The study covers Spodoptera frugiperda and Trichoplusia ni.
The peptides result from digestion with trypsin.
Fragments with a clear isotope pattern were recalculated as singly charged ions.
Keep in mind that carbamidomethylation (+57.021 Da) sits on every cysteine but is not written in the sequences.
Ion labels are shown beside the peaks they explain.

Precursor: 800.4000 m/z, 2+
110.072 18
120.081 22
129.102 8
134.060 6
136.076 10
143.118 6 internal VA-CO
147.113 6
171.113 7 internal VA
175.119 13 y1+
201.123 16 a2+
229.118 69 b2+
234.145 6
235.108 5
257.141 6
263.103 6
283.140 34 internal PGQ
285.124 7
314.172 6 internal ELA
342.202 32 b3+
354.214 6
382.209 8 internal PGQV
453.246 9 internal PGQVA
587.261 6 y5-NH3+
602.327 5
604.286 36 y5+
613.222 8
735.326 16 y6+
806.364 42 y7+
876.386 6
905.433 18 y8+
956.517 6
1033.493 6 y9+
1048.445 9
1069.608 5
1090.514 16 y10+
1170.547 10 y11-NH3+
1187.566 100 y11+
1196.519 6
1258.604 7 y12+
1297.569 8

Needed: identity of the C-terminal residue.
Arginine, i.e. R.

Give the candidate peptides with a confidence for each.
VELAPGQVAMPNMSR - firm

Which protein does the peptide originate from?
Klaroid protein (LOC118264038, A0A9R0EGD7, Spodoptera frugiperda), residues 223 to 237; number of other genes with the same peptide: 2.